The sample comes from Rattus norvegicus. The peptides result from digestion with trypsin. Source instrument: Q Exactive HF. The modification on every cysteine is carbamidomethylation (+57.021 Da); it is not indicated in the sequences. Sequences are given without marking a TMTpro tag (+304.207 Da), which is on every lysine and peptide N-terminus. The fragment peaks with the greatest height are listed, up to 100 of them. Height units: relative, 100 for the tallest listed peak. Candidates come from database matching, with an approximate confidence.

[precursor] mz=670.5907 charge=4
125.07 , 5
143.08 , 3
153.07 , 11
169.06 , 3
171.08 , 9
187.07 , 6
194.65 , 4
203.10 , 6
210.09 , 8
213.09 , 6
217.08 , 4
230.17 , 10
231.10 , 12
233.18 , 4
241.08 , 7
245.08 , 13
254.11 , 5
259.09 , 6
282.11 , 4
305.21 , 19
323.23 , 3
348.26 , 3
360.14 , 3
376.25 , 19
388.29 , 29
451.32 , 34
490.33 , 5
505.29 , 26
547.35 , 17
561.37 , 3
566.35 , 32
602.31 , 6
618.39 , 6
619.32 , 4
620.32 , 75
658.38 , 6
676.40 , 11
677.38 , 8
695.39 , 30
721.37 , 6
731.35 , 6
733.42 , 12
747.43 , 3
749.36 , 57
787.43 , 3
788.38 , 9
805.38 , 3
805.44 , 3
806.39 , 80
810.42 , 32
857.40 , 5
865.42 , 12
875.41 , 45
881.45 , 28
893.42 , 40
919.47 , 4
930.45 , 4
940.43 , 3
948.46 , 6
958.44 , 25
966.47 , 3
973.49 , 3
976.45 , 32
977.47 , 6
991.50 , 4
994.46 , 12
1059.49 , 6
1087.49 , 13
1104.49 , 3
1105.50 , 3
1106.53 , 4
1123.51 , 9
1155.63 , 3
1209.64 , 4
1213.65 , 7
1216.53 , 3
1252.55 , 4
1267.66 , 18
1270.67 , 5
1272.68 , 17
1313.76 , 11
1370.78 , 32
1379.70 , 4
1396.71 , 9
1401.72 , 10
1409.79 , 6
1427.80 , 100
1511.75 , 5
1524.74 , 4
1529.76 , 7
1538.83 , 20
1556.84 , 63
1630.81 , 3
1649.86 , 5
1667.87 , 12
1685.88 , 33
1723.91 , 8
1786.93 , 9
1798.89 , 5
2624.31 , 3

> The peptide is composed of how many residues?
It has 17 residues.

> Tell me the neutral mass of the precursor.
(m/z − 1.00728) × 4 = 2678.334 Da.

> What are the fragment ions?
451.32 -> y1 | 566.35 -> y2 | 695.39 -> y3 | 810.42 -> y4 | 881.45 -> y5 | 1313.76 -> y6 | 1370.78 -> y7 | 1427.80 -> y8 | 1556.84 -> y9 | 1685.88 -> y10 | 1786.93 -> y11 | 376.25 -> b1 | 505.29 -> b2 | 620.32 -> b3 | 749.36 -> b4 | 806.39 -> b5 | 893.42 -> b6 | 994.46 -> b7 | 1123.51 -> b8 | 1252.55 -> b9 | 1798.89 -> b12 | 677.38 -> y3-H2O | 1409.79 -> y8-H2O | 1538.83 -> y9-H2O | 1667.87 -> y10-H2O | 602.31 -> b3-H2O | 731.35 -> b4-H2O | 788.38 -> b5-H2O | 875.41 -> b6-H2O | 976.45 -> b7-H2O | 1105.50 -> b8-H2O | 348.26 -> a1 | 721.37 -> a4 | 865.42 -> a6 | 966.47 -> a7 | 169.06 -> int EG-H2O | 187.07 -> int EG | 203.10 -> int TE-CO | 213.09 -> int TE-H2O | 217.08 -> int ED-CO | 231.10 -> int TE | 241.08 -> int EE-H2O | 245.08 -> int ED | 259.09 -> int EE | 360.14 -> int TEE | 490.33 -> int GK | 547.35 -> int GGK | 561.37 -> int GKA | 618.39 -> int GGKA | 676.40 -> int EGGK | 305.21 -> cleaved tag

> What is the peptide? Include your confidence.
1. AEDEGSTEEGGKADEDK | confident

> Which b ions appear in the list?
b1, b2, b3, b4, b5, b6, b7, b8, b9 and b12.

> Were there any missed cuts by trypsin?
1, after K12.

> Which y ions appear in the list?
y1, y2, y3, y4, y5, y6, y7, y8, y9, y10 and y11.